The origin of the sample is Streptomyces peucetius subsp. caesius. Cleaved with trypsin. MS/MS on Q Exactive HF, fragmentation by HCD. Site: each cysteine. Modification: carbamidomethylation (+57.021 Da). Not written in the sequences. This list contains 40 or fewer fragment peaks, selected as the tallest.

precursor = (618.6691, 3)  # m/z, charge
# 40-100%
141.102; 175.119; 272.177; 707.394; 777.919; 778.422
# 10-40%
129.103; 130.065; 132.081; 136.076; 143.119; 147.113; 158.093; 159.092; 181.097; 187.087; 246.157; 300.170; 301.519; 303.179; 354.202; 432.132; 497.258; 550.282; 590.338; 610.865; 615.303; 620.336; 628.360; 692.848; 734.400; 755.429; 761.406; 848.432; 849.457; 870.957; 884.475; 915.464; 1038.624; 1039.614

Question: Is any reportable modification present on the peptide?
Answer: No modification to report.

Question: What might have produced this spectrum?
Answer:
1. LWSPDRLHAAPLGHQR - 99%

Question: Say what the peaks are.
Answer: 158.093 is y1-17 | 159.092 is imm W | 175.119 is y1 | 272.177 is a2 | 300.170 is b2 | 303.179 is y2 | 354.202 is y6(2+) | 497.258 is y4 | 628.360 is y11(2+) | 707.394 is y6 | 734.400 is y13(2+) | 761.406 is y7-17 | 777.919 is y14(2+) | 778.422 is y14(2+) M+1 | 870.957 is y15(2+)

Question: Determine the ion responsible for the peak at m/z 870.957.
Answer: m/z 870.957 is y15(2+): the last 15 residues (WSPDRLHAAPLGHQR), charge 2+.

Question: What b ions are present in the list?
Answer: b2.